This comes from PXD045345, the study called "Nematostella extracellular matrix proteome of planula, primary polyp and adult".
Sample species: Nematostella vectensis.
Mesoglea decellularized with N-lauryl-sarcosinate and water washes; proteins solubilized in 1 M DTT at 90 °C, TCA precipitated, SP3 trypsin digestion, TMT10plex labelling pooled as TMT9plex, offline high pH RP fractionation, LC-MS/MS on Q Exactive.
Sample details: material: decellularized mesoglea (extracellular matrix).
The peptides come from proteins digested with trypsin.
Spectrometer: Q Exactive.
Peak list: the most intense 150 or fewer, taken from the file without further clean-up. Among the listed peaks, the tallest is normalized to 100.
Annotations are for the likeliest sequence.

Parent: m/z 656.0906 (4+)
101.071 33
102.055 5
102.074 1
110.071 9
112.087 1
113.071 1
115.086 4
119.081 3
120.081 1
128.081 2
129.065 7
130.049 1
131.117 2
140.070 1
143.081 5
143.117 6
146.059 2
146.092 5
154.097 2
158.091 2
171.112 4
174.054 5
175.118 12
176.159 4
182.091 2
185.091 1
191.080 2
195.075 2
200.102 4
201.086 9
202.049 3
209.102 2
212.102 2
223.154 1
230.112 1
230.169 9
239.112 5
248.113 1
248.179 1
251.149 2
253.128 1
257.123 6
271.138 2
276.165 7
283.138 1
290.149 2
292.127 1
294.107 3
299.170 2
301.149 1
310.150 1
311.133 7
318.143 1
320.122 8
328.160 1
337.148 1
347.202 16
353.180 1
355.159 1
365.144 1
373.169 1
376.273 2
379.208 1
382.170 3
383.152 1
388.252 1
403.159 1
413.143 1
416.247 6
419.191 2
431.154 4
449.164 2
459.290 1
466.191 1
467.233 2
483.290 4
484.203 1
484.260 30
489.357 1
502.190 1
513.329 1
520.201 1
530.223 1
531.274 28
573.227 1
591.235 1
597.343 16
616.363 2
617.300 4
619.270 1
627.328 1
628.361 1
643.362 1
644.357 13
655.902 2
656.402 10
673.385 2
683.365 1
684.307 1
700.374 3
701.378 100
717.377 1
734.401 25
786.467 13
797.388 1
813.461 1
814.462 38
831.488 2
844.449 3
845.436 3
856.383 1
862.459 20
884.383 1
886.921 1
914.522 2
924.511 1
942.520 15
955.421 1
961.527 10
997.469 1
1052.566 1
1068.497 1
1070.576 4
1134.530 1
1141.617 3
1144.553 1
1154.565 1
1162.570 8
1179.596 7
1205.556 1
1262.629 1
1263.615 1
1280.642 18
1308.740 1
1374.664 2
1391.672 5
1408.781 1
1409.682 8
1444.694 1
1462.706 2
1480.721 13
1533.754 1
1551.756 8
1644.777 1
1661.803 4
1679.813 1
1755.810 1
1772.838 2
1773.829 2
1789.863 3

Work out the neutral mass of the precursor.
2620.333 Da, the result of (m/z minus 1.00728) times 4.

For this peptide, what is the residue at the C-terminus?
Arginine (R).

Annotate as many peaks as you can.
[(175.118, "y1"), (276.165, "y2"), (347.202, "y3"), (484.260, "y4"), (597.343, "y5"), (734.401, "y6"), (862.459, "y7"), (961.527, "y8"), (1179.596, "y9"), (1280.642, "y10"), (1409.682, "y11"), (1480.721, "y12"), (1551.756, "y13"), (1679.813, "y14"), (416.247, "b1"), (531.274, "b2"), (644.357, "b3"), (701.378, "b4"), (814.462, "b5"), (942.520, "b6"), (1070.576, "b7"), (1141.617, "b8"), (158.091, "y1-NH3"), (467.233, "y4-NH3"), (717.377, "y6-NH3"), (844.449, "y7-H2O"), (845.436, "y7-NH3"), (1162.570, "y9-NH3"), (1262.629, "y10-H2O"), (1263.615, "y10-NH3"), (1391.672, "y11-H2O"), (1462.706, "y12-H2O"), (1533.754, "y13-H2O"), (1661.803, "y14-H2O"), (1789.863, "y15-H2O"), (683.365, "b4-H2O"), (924.511, "b6-H2O"), (1052.566, "b7-H2O"), (388.252, "a1"), (616.363, "a3"), (673.385, "a4"), (786.467, "a5"), (914.522, "a6"), (115.086, "internal AA-CO"), (143.081, "internal AA"), (143.117, "internal LG-CO"), (171.112, "internal LG"), (200.102, "internal QA"), (201.086, "internal AE"), (209.102, "internal HA"), (223.154, "internal HL-CO"), (251.149, "internal HL"), (257.123, "internal QQ"), (271.138, "internal QAA"), (290.149, "internal W[Dioxidation]V-CO"), (292.127, "internal TW[Dioxidation]-CO"), (299.170, "internal GLQ"), (310.150, "internal HAT"), (318.143, "internal W[Dioxidation]V"), (320.122, "internal TW[Dioxidation]"), (328.160, "internal QQA"), (373.169, "internal AAET"), (379.208, "internal QHL"), (419.191, "internal TW[Dioxidation]V"), (431.154, "internal ETW[Dioxidation]-H2O"), (449.164, "internal ETW[Dioxidation]"), (520.201, "internal AETW[Dioxidation]"), (101.071, "imm(Q)"), (102.055, "imm(E)"), (110.071, "imm(H)"), (112.087, "imm(R-NH3)"), (230.169, "intact tag"), (102.074, "imm(Q) isotope")]

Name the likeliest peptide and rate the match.
#1 [TMT6plex]-WDLGLQQAAETW[Dioxidation]VQHLHATR [fairly high]

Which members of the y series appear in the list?
y1, y2, y3, y4, y5, y6, y7, y8, y9, y10, y11, y12, y13 and y14.

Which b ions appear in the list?
b1, b2, b3, b4, b5, b6, b7 and b8.

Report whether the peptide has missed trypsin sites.
No, none.